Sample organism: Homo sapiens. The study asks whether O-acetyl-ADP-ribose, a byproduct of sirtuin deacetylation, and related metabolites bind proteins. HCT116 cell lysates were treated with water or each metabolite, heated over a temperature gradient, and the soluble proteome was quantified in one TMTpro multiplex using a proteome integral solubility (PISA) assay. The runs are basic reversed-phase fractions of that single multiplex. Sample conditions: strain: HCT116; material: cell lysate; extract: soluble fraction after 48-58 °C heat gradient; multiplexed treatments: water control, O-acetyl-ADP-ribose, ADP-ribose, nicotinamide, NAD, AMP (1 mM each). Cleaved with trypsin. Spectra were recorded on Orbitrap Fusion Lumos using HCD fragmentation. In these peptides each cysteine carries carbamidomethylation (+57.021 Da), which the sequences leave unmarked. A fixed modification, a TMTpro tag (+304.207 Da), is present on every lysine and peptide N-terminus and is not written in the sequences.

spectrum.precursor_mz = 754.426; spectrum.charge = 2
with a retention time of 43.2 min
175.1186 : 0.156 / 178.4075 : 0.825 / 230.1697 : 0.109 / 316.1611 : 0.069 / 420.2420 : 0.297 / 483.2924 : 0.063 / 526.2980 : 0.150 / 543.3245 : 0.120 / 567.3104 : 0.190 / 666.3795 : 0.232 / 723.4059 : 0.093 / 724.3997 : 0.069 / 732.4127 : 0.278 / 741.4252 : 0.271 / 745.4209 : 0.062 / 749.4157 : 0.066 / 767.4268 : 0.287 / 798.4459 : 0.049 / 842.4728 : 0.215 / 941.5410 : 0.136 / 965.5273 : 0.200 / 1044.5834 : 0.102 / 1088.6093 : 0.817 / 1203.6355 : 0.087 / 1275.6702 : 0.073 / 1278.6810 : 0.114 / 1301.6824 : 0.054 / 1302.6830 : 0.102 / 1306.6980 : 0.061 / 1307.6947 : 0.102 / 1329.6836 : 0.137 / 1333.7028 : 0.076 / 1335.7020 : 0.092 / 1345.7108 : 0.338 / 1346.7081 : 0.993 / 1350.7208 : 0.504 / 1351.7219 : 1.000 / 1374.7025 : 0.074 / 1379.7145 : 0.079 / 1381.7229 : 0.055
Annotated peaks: 175.1186 y1+, 543.3245 y5+, 741.4252 y7+, 842.4728 y8+, 941.5410 y9+, 1088.6093 y10+, 420.2420 b1+, 567.3104 b2+, 666.3795 b3+, 767.4268 b4+, 965.5273 b6+, 316.1611 y3-NH3+, 526.2980 y5-NH3+, 724.3997 y7-NH3+, 749.4157 b4-H2O+, 745.4209 prec-H2O++
Candidate: DFVTPTPLGTR
Estimated probability: 99%
Close rivals: none close
PTMs: only the fixed ones
Matched intensity: 38%
Cleavages seen: 6 of 10
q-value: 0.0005
Measured neutral mass: 1506.837 Da
Specificity: one end was not made by the enzyme